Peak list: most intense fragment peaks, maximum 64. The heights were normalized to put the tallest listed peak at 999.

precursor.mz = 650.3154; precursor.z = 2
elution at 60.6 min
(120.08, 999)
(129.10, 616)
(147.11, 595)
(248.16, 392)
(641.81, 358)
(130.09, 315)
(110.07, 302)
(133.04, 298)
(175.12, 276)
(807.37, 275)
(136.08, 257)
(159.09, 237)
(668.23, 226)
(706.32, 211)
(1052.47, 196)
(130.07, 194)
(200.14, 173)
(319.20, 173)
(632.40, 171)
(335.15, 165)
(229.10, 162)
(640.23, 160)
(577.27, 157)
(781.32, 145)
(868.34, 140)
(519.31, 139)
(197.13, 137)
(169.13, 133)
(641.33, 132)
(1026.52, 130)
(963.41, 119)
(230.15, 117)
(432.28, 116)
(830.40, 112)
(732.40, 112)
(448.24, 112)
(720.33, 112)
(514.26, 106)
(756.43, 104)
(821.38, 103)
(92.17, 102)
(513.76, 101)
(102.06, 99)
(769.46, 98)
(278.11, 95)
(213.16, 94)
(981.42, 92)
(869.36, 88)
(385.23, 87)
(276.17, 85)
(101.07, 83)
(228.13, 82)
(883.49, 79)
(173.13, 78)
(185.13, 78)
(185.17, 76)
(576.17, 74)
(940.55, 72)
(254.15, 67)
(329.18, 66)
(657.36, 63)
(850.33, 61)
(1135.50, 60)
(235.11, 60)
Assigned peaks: y1 at 147.11; y2 at 248.16; y3 at 319.20; y4 at 432.28; y5 at 519.31; y6 at 632.40; y7 at 769.46; y7++ at 385.23; y9 at 1026.52; y9++ at 513.76; b5 at 668.23; b6 at 781.32; b7 at 868.34; b8 at 981.42; b9 at 1052.47; y1-H2O at 129.10; y1-NH3 at 130.09; y2-H2O at 230.15; b7-H2O at 850.33; b8-H2O at 963.41; b10-H2O at 1135.50; a1 at 133.04; precursor-NH3++ at 641.81; internal LA at 185.13; Imm-H at 110.07; y9++ iso1 at 514.26
Candidate: C[Carbamidomethyl]IC[Carbamidomethyl]N[Ammonia-loss]HLSLATK, medium, 75%
Neutral mass: 1298.616 Da

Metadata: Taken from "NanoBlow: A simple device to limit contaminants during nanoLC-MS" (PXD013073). The sample under study is from Mus musculus. Recorded for this sample: material: brain tryptic digest; dose: 100 ng peptide injected. Proteins were digested with trypsin. For these measurements the instrument was Q Exactive and fragmentation was done by HCD.